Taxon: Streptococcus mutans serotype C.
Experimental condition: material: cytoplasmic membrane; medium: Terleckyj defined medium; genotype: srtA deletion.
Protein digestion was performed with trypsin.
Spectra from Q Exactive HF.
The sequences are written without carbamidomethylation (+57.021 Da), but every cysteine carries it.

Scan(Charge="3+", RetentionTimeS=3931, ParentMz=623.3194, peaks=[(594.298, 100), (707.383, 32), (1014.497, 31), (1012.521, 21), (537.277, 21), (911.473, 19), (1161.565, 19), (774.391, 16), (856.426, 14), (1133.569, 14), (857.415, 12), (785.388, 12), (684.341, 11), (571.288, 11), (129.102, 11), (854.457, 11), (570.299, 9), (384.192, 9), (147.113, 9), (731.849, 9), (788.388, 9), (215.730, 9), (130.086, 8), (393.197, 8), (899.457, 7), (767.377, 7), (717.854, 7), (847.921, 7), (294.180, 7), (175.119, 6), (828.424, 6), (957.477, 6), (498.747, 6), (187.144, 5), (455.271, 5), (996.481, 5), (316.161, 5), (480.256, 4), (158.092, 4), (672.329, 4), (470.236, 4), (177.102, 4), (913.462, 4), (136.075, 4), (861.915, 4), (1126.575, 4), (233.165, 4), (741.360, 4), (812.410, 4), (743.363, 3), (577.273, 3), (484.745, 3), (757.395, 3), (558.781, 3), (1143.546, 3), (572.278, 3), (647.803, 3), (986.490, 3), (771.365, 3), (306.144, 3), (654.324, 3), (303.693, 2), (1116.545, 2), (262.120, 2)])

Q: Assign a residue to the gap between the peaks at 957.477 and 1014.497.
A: Gap: 57.020 | Match: glycine (G) | Residue mass: 57.021

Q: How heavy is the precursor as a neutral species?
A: The m/z less the proton mass (1.00728), all multiplied by 3, is 1866.936 Da.

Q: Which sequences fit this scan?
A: RLGQDNTATGFIGGFTGR
Confidence: very high

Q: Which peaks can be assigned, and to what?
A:
175.119  y1
480.256  y4
537.277  y5
594.298  y6
707.383  y7
854.457  y8
911.473  y9
1012.521  y10
771.365  y15^2+
571.288  y17^3+
455.271  b4
570.299  b5
684.341  b6
785.388  b7
393.197  b7^2+
856.426  b8
957.477  b9
1014.497  b10
1161.565  b11
158.092  y1-NH3
316.161  y3-NH3
577.273  y6-NH3
767.377  b7-H2O
384.192  b7-H2O^2+
470.236  b9-H2O^2+
996.481  b10-H2O
498.747  b10-H2O^2+
1143.546  b11-H2O
572.278  b11-H2O^2+
757.395  a7
1133.569  a11
262.120  int GGF
306.144  int TGF